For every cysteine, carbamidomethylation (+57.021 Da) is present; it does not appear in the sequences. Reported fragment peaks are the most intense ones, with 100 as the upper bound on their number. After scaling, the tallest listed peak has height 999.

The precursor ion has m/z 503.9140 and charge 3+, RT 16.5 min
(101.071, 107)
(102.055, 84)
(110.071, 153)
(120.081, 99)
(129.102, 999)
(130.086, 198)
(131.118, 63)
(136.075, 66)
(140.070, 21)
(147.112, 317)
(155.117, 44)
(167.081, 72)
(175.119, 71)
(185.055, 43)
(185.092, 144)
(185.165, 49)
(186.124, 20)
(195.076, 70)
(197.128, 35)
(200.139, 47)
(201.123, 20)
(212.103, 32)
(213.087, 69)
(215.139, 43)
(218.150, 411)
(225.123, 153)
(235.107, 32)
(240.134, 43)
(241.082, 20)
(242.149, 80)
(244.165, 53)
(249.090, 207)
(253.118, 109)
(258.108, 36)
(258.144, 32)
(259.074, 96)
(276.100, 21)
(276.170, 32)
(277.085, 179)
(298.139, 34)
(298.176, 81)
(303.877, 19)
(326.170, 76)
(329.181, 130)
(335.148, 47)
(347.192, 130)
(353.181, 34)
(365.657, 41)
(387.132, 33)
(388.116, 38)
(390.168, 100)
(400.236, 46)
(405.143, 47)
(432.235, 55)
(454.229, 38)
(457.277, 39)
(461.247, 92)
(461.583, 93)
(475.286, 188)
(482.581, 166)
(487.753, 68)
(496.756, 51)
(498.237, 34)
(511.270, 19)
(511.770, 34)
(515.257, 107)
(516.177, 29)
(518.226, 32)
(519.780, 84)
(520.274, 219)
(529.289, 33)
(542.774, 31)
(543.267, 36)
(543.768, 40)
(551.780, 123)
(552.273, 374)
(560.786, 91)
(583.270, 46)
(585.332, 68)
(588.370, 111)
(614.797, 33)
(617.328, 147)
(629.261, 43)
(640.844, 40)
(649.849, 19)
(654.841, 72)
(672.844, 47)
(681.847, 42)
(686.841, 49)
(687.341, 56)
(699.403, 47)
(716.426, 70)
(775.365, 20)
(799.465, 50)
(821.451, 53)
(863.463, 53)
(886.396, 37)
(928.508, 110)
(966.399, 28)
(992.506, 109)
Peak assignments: 129.102 [y1-H2O+], 218.150 [y2+], 552.273 [y9-NH3++], 147.112 [y1+], 249.090 [a2+], 130.086 [y1-NH3+], 475.286 [y4+], 277.085 [b2+], 482.581 [parent-CH4SO+++], 617.328 [y10++], 329.181 [y3-H2O+], 347.192 [y3+], 551.780 [y9-H2O++], 588.370 [y5+], 928.508 [y8-CH4SO+], 992.506 [y8+], 101.071 [immonium Q], 390.168 [b3+], 259.074 [b2-H2O+], 560.786 [y9++], 102.055 [immonium E], 242.149 [int(LQ)], 326.170 [b3-CH4SO+], 716.426 [y6+], 213.087 [b2-CH4SO+], 487.753 [y8-H2O++], 585.332 [y10-CH4SO++], 432.235 [y7++], 863.463 [y7+], 496.756 [y8++], 799.465 [y7-CH4SO+], 405.143 [int(QEM(ox))], 699.403 [y6-NH3+], 200.139 [y2-H2O+], 672.844 [y11-H2O++], 583.270 [b5-CH4SO+], 400.236 [y7-CH4SO++], 629.261 [b5-H2O+], 240.134 [int(KE-H2O)], 681.847 [y11++], 457.277 [y4-H2O+], 454.229 [b4-CH4SO+], 258.108 [int(QE)], 498.237 [parent-NH3+++], 387.132 [int(QEM(ox)-H2O)], 258.144 [int(KE)], 518.226 [b4+], 276.100 [int(M(ox)Q)], 201.123 [y2-NH3+], 649.849 [y11-CH4SO++]
Assignment: M(ox)ELQEM(ox)QLKEAK
ID confidence: toss-up
Not ruled out: M(ox)EIQEM(ox)QLKEAK - toss-up

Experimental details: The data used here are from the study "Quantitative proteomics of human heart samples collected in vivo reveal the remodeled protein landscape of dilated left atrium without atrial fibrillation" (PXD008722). Source organism: Homo sapiens. Recorded for this sample: material: right atrium biopsy; clinical group: mitral valve regurgitation; fraction: 3. The enzyme used for digestion was trypsin. Setup: Q Exactive, HCD.